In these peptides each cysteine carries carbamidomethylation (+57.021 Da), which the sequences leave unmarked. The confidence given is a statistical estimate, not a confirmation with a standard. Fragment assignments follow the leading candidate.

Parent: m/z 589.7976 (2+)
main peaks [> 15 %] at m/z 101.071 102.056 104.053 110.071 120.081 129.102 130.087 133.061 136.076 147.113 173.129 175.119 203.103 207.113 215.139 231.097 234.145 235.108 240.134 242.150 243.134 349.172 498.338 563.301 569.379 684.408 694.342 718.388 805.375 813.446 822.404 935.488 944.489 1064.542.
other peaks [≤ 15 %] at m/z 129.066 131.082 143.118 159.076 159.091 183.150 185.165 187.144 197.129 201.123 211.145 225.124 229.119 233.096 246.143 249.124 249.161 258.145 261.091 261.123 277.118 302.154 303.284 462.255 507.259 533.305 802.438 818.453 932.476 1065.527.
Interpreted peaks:
  175.119 y1
  498.338 y4
  569.379 y5
  684.408 y6
  813.446 y7
  944.489 y8
  235.108 b2
  207.113 a2
  102.056 Imm-E
  104.053 Imm-M
  136.076 Imm-Y
Best candidate: AYMEDAPLLR
Estimated confidence: 99%
Elemental formula: C52H83N13O16S
Matched intensity: 29%
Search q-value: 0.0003
Observed mass: 1177.581 Da
Further peaks fit a co-eluting peptide: IELQMTLDSK/2 at m/z 589.31, with y1 147.113, y2 234.145, b2 243.134, y3 349.172, y4 462.255, y5 563.301, y6 694.342, y7 822.404, y8 935.488

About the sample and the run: Organism of origin: Homo sapiens. Recorded for this sample: material: brain tissue; clinical group: idiopathic Parkinson's disease. Peptides were generated by digestion with trypsin. MS/MS on Q Exactive HF, fragmentation by HCD.